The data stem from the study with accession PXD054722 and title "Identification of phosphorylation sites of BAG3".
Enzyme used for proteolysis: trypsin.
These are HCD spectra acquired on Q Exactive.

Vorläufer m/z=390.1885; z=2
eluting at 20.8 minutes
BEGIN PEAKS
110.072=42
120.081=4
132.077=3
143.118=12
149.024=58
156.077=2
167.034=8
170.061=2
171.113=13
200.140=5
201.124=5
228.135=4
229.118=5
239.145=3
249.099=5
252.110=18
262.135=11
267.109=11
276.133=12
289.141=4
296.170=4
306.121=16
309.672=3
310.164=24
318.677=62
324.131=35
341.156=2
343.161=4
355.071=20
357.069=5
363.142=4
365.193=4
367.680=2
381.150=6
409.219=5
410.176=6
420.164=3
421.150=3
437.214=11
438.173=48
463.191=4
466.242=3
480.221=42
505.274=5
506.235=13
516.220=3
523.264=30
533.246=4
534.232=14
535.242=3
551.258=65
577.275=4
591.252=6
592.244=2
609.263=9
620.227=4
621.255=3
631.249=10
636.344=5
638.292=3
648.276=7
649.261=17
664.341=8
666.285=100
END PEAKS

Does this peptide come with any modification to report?
Yes, the peptide has oxidation on M3.

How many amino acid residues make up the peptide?
Length: 7 residues.

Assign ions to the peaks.
y5 551.258
y5++ 276.133
y6 666.285
b2 229.118
y5-H2O 533.246
y6-H2O 648.276
y6-NH3 649.261
a2 201.124

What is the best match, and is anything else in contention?
IDM[Oxidation]SAAR
Match probability: 95%

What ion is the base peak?
For m/z 666.285, the assignment is y6: the last 6 residues (DMSAAR), charge 1+.

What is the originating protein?
Palmitoyltransferase ZDHHC6 (ZDHHC6, Q9H6R6), residues 183 to 189.

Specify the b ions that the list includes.
b2.

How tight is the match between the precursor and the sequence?
A theoretical m/z of 390.1894 puts the error at -2.4 ppm.